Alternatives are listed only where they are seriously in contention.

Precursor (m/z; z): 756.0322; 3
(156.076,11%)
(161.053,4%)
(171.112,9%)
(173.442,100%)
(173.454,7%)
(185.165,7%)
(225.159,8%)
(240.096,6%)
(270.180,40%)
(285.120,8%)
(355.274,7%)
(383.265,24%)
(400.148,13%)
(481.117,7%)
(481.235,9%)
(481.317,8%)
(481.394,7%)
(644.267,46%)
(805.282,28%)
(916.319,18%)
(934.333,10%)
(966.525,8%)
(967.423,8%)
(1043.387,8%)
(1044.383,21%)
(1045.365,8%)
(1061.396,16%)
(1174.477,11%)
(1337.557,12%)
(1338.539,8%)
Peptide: GLVLIAFSQYLQQC[+58.0055]PFDEH - 99%
Mods: carboxymethylation on C14; Formula: C104H152N24O31S; Monoisotopic mass: 2265.0776 Da; Cleavages seen: 11 of 18; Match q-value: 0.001; Protein: Albumin (ALB, P02769); Protein positions: 45-63; Species: Bos taurus; Measured neutral mass: 2265.075 Da; Specificity: one end was not made by the enzyme; Order not fixed by the main ion series: G1-L2, I5-Q9, P15-F16
What each peak is:
(156.076,11%) <y1+>
(161.053,4%) <n/a>
(171.112,9%) <b2+>
(173.442,100%) <n/a>
(173.454,7%) <n/a>
(185.165,7%) <n/a>
(225.159,8%) <n/a>
(240.096,6%) <n/a>
(270.180,40%) <b3+>
(285.120,8%) <y2+>
(355.274,7%) <n/a>
(383.265,24%) <b4+>
(400.148,13%) <y3+>
(481.117,7%) <n/a>
(481.235,9%) <n/a>
(481.317,8%) <n/a>
(481.394,7%) <n/a>
(644.267,46%) <y5+>
(805.282,28%) <y6+>
(916.319,18%) <y7-NH3+>
(934.333,10%) <n/a>
(966.525,8%) <n/a>
(967.423,8%) <n/a>
(1043.387,8%) <y8-H2O+>
(1044.383,21%) <y8-NH3+>
(1045.365,8%) <n/a>
(1061.396,16%) <y8+>
(1174.477,11%) <y9+>
(1337.557,12%) <y10+>
(1338.539,8%) <n/a>

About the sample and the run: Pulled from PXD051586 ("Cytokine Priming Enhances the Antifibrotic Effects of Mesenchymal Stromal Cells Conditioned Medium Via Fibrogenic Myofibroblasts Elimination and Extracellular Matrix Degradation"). Derived from Homo sapiens. Sample details: strain: adipose-derived mesenchymal stromal cells; material: conditioned medium; treatment: none (resting); extract: proteins retained on 3 kDa filter. Protease for the digest: trypsin. The instrument used was Orbitrap Fusion.